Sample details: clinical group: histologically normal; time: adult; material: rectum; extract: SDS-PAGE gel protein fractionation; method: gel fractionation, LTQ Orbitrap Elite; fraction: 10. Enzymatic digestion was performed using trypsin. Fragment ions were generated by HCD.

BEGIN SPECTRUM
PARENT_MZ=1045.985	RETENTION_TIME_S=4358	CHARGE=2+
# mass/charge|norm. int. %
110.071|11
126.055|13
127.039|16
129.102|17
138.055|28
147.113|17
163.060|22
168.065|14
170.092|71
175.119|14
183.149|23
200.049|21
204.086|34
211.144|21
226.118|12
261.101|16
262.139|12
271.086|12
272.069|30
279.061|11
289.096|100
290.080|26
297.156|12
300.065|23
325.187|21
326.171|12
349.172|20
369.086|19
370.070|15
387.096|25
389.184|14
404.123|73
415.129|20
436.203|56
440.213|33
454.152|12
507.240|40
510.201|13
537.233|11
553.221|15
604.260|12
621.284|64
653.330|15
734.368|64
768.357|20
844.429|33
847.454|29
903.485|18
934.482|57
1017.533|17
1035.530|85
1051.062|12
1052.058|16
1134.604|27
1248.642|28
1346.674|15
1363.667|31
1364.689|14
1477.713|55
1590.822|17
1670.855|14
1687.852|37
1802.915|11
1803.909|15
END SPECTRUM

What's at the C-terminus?
The residue is lysine (K).

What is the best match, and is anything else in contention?
1) [Carbamyl]-NMDPLNDNVTSLLNASSDK [confident]

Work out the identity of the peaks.
129.102 [y1-H2O], 147.113 [y1], 183.149 [internal PL-CO], 211.144 [internal PL], 261.101 [a2], 262.139 [y2], 271.086 [b2-H2O], 272.069 [b2-NH3], 289.096 [b2], 325.187 [internal PLN], 326.171 [internal DPL], 349.172 [y3], 387.096 [b3-NH3], 404.123 [b3], 436.203 [y4], 440.213 [internal DPLN], 507.240 [y5], 604.260 [y6-NH3], 621.284 [y6], 734.368 [y7], 844.429 [y16(2+)], 847.454 [y8], 934.482 [y9], 1035.530 [y10], 1134.604 [y11], 1248.642 [y12], 1363.667 [y13], 1477.713 [y14], 1687.852 [y16]

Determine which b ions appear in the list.
b2 and b3.

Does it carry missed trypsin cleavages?
No, none.

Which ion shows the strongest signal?
At m/z 289.096 the ion is b2, which denotes the first 2 residues (NM), charge 1+.